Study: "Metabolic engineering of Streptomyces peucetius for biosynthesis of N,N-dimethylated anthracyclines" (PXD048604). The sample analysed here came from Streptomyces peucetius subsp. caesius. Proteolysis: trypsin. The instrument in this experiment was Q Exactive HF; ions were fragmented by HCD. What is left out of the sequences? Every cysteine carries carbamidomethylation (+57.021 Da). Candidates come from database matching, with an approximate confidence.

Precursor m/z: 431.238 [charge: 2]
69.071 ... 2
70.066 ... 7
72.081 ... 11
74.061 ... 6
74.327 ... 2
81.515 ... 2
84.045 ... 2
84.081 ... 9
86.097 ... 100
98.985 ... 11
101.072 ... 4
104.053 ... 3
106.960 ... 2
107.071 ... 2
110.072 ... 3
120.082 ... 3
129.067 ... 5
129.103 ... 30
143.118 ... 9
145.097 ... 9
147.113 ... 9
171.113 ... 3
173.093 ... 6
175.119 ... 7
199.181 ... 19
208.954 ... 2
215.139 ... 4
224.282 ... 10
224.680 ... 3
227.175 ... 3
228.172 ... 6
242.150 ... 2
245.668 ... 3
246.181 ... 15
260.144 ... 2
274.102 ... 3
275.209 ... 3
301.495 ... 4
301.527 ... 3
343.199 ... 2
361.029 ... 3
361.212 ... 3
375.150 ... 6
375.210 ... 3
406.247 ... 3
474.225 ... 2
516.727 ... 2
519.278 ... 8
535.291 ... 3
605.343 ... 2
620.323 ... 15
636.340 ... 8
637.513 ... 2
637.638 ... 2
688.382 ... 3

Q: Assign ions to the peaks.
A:
V immonium	72.081
T immonium	74.061
K-NH3 immonium	84.081
L/I immonium	86.097
a2	101.072
b2	129.067
y1-H2O	129.103
int. GI-CO	143.118
y1	147.113
int. GI	171.113
int. IT	215.139
y2-H2O	228.172
b3	242.150
y2	246.181
y5++	260.144
int. SAD	274.102
b4	343.199
y3	361.212
int. TSAD	375.150
y5	519.278
y6	620.323

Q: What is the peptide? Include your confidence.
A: AGITSADVK
Match confidence: 0.99